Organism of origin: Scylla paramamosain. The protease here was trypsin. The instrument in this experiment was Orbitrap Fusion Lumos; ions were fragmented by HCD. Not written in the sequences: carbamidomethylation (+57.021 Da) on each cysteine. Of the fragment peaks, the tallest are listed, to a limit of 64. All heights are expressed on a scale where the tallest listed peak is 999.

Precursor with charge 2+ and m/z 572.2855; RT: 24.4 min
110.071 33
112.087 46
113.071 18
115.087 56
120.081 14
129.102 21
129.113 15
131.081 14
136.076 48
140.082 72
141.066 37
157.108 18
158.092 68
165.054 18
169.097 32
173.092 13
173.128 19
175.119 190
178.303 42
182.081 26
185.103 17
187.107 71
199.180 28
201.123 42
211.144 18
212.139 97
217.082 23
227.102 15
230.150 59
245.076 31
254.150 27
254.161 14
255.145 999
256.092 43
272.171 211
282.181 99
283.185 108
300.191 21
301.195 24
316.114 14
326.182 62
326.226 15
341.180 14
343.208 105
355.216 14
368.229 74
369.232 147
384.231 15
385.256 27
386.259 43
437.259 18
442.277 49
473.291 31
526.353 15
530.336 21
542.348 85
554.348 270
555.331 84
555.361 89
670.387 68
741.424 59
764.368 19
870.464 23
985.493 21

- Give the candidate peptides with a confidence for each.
  GTDEADLVPAR
Est. probability: 0.95

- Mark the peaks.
  175.119 [y(1)]; 343.208 [y(3)]; 442.277 [y(4)]; 555.361 [y(5)]; 670.387 [y(6)]; 741.424 [y(7)]; 870.464 [y(8)]; 985.493 [y(9)]; 157.108 [y(1)-18]; 158.092 [y(1)-17]; 326.182 [y(3)-17]; 141.066 [b(2)-18]; 256.092 [b(3)-18]; 131.081 [a(2)]; 316.114 [internal DEA]; 112.087 [imm R-17]; 129.113 [imm R]

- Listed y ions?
  y1, y3, y4, y5, y6, y7, y8 and y9.

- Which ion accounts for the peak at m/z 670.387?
  Ion y(6) is the peak at m/z 670.387: the last 6 residues (DLVPAR), charge 1+.

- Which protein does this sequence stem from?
  Chromo domain-containing protein (O3P69_000519, A0AAW0UYR5), residues 142 to 152.

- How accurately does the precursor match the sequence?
  m/z (calc) = 572.2857; error = -0.3 ppm.